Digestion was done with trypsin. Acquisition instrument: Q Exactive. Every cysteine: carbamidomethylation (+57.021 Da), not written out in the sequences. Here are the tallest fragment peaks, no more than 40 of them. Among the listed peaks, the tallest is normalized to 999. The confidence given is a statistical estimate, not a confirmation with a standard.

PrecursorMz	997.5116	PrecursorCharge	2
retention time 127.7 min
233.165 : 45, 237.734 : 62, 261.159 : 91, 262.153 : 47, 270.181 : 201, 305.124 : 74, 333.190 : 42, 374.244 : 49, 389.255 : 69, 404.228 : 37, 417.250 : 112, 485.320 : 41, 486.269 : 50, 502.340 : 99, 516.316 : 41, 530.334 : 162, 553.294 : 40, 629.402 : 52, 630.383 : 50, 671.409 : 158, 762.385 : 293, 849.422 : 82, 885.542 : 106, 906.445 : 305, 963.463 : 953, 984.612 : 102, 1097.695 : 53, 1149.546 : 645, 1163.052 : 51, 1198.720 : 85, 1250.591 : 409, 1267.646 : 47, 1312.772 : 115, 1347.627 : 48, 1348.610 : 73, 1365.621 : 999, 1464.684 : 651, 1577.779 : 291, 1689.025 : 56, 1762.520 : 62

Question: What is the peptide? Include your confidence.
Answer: GVLFLVDTWGGSPFNAASR
Probability correct: 99%
Also possible: none close

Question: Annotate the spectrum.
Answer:
233.165,internal-LF-CO
261.159,internal-LF
262.153,y2
270.181,b3
333.190,y3
374.244,internal-LFL
389.255,a4
404.228,y4
417.250,b4
502.340,a5
530.334,b5
629.402,b6
762.385,y7
849.422,y8
906.445,y9
963.463,y10
1149.546,y11
1250.591,y12
1348.610,y13-NH3
1365.621,y13
1464.684,y14
1577.779,y15

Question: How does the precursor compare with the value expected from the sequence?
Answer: The theoretical value, m/z 997.5102, yields a relative error of +1.4 ppm.